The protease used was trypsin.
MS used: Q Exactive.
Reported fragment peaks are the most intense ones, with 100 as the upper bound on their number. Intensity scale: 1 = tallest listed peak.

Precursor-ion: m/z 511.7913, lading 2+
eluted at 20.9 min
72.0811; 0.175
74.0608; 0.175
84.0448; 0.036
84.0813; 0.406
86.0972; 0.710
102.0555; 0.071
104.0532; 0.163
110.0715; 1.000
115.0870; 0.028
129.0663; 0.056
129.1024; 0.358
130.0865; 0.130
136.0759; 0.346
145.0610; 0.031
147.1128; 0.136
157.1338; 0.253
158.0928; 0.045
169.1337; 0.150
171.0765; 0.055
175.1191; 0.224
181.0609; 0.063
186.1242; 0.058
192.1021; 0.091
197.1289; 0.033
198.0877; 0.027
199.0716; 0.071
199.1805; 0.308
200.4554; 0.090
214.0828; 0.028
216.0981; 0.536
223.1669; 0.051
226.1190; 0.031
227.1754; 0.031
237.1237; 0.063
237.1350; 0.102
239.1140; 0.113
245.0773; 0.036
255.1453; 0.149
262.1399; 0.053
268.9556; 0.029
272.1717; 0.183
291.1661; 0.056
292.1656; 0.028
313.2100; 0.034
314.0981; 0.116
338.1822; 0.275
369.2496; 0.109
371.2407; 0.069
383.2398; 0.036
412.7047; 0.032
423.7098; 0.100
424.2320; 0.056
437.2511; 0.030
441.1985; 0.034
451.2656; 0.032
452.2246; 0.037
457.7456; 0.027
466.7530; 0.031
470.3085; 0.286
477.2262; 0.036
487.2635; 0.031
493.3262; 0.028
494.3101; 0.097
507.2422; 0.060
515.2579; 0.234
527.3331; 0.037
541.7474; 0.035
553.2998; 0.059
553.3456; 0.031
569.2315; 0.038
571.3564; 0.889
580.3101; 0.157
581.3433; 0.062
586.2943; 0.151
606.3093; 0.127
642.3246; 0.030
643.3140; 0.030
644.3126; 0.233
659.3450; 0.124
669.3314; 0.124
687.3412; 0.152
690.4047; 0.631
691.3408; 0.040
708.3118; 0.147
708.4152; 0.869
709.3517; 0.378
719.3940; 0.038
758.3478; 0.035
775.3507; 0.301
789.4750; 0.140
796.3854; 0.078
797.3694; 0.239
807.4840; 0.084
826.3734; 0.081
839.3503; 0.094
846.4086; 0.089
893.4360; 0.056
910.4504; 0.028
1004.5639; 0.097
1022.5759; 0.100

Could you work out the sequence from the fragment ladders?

Precursor neutral mass is 1021.568 Da (m/z 511.7913, charge state 2+).

y series, read from the C-terminus, beginning at water plus a proton (19.018):
y1 175.1191: +156.1013 = R
y2 272.1717: +97.0526 = P
y3 371.2407: +99.0690 = V
y4 470.3085: +99.0678 = V
y5 571.3564: +101.0479 = T
y6 708.4152: +137.0588 = H
y7 807.4840: +99.0688 = V
Beyond the last y ion, up to the whole peptide (MH+): 215.09 = maybe N + T, or Q + S; order not shown

b-ion series, N-terminus onward, starting at 1.007 (a proton):
b2 216.0981: +215.0908 = maybe N + T, or Q + S; order not shown
b4 452.2246: +236.1265 = maybe H + V; order not shown

Result: (215.0908 Da)VHTVVPR, incomplete where a mass is shown.

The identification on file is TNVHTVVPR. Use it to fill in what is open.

215.0908: TN, 215.091 by calculation
Calculated mass 1021.567 Da; observed 1021.568 Da.

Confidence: very strong, 99%
Assigned peaks: 72.0811 imm V, 74.0608 a1, 110.0715 imm H, 158.0928 y1-NH3, 175.1191 y1, 198.0877 b2-H2O, 199.0716 b2-NH3, 216.0981 b2, 255.1453 y2-NH3, 272.1717 y2, 338.1822 int VHT, 371.2407 y3, 424.2320 a4, 437.2511 int VHTV, 452.2246 b4, 470.3085 y4, 553.3456 y5-H2O, 571.3564 y5, 690.4047 y6-H2O, 708.4152 y6, 789.4750 y7-H2O, 807.4840 y7, 1022.5759 p
Apparently also in the isolation window: RAGTEATHEEYLR [z=3] - 451.2656 y3, 515.2579 b5, 580.3101 y4, 586.2943 b6, 687.3412 b7, 709.3517 y5, 846.4086 y6